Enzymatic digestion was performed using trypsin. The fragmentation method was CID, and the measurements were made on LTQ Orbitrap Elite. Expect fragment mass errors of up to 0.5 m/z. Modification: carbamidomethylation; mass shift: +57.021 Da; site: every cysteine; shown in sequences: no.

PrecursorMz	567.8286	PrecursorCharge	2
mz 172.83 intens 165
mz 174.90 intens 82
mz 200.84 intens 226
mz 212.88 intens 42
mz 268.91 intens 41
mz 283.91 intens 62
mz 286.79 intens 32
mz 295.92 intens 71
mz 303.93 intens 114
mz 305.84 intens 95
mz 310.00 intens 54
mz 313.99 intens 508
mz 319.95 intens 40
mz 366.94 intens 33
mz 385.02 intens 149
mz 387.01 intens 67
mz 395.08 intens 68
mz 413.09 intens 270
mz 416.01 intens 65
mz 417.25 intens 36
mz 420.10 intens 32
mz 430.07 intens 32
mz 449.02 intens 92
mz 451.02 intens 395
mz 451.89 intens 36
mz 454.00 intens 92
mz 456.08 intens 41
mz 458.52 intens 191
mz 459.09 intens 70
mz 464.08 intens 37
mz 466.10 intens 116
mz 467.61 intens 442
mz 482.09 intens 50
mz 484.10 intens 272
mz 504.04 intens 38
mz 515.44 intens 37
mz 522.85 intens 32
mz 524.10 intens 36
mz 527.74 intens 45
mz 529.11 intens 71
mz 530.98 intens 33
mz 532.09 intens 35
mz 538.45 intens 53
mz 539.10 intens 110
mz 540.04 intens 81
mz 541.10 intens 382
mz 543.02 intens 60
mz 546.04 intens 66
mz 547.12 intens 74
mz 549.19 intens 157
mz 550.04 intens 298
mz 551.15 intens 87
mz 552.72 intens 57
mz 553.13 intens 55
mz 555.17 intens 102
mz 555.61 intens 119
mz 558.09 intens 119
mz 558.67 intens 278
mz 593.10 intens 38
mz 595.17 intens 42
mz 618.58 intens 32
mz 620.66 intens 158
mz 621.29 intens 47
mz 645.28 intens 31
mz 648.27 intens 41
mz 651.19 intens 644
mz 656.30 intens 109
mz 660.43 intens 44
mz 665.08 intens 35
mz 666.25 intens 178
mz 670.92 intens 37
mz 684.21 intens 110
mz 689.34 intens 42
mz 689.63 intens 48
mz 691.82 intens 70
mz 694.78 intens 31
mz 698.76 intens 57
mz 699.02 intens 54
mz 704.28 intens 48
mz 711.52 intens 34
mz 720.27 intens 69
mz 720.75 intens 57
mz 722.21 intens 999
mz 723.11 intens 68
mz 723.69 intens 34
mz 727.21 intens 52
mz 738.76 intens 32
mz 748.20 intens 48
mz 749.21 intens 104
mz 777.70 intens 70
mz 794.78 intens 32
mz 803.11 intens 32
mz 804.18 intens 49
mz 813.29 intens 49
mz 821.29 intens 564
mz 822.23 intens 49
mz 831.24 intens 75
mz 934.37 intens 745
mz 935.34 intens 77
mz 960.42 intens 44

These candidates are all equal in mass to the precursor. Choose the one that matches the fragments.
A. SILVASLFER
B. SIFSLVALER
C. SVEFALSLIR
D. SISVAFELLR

Best fit: A
Matching b and y ions: 16 for A, 9 for B, 3 for C and 9 for D.

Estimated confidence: 99%
Peak labels: 174.90 y1, 303.93 y2, 451.02 y3, 651.19 y5, 722.21 y6, 821.29 y7, 934.37 y8, 467.61 y8^2, 200.84 b2, 313.99 b3, 413.09 b4, 484.10 b5, 684.21 b7, 831.24 b8, 960.42 b9, 547.12 y4-NH3, 704.28 y6-H2O, 295.92 b3-H2O, 395.08 b4-H2O, 466.10 b5-H2O, 553.13 b6-H2O, 666.25 b7-H2O, 813.29 b8-H2O, 172.83 a2, 385.02 a4, 558.67 precursor-H2O^2, 451.89 y3 M+1, 723.11 y6 M+1, 822.23 y7 M+1, 935.34 y8 M+1